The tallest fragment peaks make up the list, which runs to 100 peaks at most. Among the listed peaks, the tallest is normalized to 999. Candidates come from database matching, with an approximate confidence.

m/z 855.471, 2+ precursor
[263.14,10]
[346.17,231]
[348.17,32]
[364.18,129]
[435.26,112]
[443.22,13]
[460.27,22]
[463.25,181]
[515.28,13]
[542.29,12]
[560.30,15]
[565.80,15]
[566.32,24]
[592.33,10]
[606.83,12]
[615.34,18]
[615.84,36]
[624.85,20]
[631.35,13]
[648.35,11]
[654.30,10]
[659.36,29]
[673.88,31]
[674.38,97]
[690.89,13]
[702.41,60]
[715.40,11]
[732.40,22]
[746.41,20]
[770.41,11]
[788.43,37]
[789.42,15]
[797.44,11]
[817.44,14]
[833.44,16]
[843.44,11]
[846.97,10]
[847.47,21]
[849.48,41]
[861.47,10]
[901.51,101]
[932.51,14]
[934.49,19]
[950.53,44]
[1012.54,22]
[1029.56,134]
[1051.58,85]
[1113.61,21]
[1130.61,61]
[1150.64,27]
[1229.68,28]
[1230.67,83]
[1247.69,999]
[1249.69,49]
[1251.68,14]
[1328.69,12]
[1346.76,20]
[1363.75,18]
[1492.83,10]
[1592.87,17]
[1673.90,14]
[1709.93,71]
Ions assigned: 460.27 [y4], 702.41 [y6 +KN], 849.48 [y7 +F], 950.53 [y8 +T], 1051.58 [y9 +T], 1150.64 [y10 +V], 1247.69 [y11 +P], 1346.76 [y12 +V], 673.88 [y12++], 364.18 [b3 +VTY], 463.25 [b4 +V], 560.30 [b5 +P], 659.36 [b6 +V], 861.47 [b8 +TT], 1363.75 [b12], 746.41 [b13++ +Q], 1592.87 [b14 +T], 932.51 [y8-H2O], 1229.68 [y11-H2O], 1230.67 [y11-NH3], 615.34 [y11-H2O++], 615.84 [y11-NH3++], 1492.83 [y13-NH3], 797.44 [y14-NH3++], 346.17 [b3-H2O], 542.29 [b5-H2O], 843.44 [b8-H2O], 788.43 [b14-NH3++], 435.26 [a4], 846.97 [precursor-NH3++], 1709.93 [precursor], 263.14 [internal YV], 674.38 [internal PVTTFK], 847.47 [precursor-NH3++ iso1]
Putative peptide: VTYVPVTTFKNLQTV [very high]
Source protein: Large ribosomal subunit protein eL31 (RPL31, P62899); Organism: Homo sapiens; Order not shown by the fragments: V1-Y3, K10-N11

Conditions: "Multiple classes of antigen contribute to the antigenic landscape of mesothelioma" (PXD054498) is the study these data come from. The sample comes from Homo sapiens. Sample details: material: pleural effusion cells; clinical group: epithelioid malignant pleural mesothelioma; extract: HLA class I peptides (W6/32 immunoprecipitation). Proteolytic digestion was not part of the sample preparation. The measurements were made on Bruker Daltonics timsTOF series.